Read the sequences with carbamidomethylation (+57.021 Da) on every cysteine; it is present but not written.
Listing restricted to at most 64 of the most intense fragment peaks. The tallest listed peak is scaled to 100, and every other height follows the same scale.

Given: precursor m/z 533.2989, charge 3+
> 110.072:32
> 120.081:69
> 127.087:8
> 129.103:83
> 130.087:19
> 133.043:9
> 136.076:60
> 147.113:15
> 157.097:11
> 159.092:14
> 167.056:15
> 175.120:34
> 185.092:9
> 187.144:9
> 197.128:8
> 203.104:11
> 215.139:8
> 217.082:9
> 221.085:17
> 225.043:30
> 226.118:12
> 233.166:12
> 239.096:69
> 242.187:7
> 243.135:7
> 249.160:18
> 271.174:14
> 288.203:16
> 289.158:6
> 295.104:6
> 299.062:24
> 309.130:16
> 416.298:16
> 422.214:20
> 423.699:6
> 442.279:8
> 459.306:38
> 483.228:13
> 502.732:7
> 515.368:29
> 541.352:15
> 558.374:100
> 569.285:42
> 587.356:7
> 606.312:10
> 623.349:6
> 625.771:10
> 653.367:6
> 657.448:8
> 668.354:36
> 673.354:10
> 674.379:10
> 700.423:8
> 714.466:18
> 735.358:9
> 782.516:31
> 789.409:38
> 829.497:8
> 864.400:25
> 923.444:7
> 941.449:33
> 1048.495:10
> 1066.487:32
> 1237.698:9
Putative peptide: NGHLFVTDGVVK(+43.01)IR
Match confidence: fairly confident, 90%
Chemical formula: C71H116N22O20
Calculated monoisotopic mass: 1596.8736 Da
Precursor mass error: +0.8 ppm
Backbone bonds with an ion: 11 of 13
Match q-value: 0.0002
Protein: Queuine tRNA-ribosyltransferase (tgt, A0AB37VPG9)
Position in protein: 274-287
Stretches of unproven order: N1-H3
Marked peaks:
y4	558.37
imm. F	120.08
b5	569.29
y3	459.31
b6	668.35
y1	175.12
b9	941.45
imm. H	110.07
b4	422.21
y6	714.47
y2	288.20
b3	309.13
y4-NH3	541.35
y2-NH3	271.17
y3-NH3	442.28
y7	829.50
y5	657.45
b9-H2O	923.44

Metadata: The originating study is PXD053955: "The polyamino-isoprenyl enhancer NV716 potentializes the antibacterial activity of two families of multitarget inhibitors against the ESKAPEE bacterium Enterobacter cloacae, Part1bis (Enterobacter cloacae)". The sample was taken from Enterobacter cloacae. The sample: strain: ATCC 23355; material: cell lysate; extract: streptavidin enrichment of click-labelled proteins. Proteins were cut into peptides with trypsin. The spectra were recorded on Q Exactive Plus. Fragments with a clear isotope pattern were recalculated as singly charged ions.